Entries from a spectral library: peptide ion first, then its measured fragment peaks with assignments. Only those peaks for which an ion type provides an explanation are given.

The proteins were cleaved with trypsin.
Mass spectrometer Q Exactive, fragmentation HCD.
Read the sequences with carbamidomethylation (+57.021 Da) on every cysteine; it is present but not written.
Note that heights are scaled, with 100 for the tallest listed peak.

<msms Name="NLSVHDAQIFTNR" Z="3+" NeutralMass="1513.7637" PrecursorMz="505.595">
<productMz>110.07 120.08 175.12 200.14 228.13 390.21 537.28 551.28 650.36 778.41 849.46 964.48</productMz>
<I>57 52 29 100 17 51 91 36 32 12 26 35</I>
<label>"imm. H" "imm. F" "y1" "a2" "b2" "y3" "y4" "y9^2" "y5" "y6" "y7" "y8"</label>
</msms>
Conf.: 0.99